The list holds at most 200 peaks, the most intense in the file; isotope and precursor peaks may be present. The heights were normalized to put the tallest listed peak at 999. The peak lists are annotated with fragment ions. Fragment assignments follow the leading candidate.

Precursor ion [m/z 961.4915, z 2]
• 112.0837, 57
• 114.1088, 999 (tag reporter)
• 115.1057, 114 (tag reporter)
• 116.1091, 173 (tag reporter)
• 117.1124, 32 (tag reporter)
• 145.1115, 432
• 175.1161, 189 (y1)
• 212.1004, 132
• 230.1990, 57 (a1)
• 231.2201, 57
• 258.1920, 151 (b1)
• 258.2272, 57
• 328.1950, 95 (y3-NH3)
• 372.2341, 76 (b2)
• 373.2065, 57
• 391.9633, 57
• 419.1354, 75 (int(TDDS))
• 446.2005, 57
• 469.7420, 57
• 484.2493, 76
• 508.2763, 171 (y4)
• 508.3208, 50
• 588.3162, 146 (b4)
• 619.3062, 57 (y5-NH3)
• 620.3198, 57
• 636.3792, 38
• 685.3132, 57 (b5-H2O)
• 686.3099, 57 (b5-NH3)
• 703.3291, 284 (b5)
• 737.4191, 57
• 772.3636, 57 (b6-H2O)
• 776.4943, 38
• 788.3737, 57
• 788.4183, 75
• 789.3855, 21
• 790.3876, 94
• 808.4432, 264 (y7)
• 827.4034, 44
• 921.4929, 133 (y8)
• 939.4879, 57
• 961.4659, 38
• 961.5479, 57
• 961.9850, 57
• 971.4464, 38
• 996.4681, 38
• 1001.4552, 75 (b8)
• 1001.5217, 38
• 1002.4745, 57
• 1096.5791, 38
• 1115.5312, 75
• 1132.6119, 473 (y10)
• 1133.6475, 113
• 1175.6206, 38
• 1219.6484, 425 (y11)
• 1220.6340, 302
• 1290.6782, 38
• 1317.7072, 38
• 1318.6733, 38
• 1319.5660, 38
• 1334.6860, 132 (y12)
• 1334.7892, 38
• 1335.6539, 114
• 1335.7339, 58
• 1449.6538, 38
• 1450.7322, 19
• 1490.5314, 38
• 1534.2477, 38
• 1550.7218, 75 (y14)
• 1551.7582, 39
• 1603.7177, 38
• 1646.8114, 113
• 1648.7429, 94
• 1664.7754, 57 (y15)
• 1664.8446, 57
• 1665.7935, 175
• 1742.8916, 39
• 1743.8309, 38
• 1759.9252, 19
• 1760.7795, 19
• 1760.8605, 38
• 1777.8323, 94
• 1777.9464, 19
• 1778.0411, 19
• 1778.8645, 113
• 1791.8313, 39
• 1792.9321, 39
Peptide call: [iTRAQ4plex]-LNTDDSPNIATQYGIR (confidence 0.99)
Modified residues: an iTRAQ 4-plex tag on the N-terminus
Monoisotopic mass: 1920.9663 Da
Precursor error: +1.1 ppm
Bond coverage: 9 of 15
Taxon: Corchorus olitorius
Observed mass: 1920.968 Da

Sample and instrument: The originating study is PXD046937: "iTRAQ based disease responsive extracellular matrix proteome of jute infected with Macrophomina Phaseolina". This sample is of Corchorus olitorius origin. The protein sample was treated with trypsin for digestion. MS/MS acquired on TripleTOF 6600.